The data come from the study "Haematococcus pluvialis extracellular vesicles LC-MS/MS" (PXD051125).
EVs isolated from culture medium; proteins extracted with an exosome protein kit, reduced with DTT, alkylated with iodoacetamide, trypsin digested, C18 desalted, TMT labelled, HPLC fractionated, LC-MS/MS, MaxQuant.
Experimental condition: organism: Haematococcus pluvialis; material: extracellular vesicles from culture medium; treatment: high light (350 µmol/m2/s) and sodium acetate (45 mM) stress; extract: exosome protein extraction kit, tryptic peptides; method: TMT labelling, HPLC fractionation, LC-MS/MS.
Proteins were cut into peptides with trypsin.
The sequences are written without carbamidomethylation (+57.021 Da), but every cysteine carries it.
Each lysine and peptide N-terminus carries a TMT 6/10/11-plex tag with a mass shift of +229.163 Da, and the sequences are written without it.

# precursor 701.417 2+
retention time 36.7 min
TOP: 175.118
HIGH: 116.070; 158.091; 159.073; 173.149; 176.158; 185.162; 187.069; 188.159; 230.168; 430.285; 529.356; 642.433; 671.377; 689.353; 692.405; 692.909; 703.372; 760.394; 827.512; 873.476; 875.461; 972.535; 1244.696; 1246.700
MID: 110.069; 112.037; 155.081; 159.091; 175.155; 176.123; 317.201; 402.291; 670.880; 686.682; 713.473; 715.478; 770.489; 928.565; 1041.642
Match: SLVLAGGTIGER
Confidence in the match: 0.99
Elemental formula: C58[13C]4H109N16[15N]O19 | Calculated mass: 1400.8190 Da | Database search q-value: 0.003 | Specificity: one end was not made by the enzyme
Annotation: y1-NH3+ = 158.091; y1+ = 175.118; y1+ isotope = 176.123; int. GE = 187.069; intact tag = 230.168; b1+ = 317.201; a2+ = 402.291; b2+ = 430.285; b3+ = 529.356; b4+ = 642.433; y7+ = 689.353; precursor-H2O++ = 692.405; precursor-NH3++ = 692.909; b5+ = 713.473; y8+ = 760.394; b6+ = 770.489; b7+ = 827.512; y9+ = 873.476; b8+ = 928.565; y10+ = 972.535; b9+ = 1041.642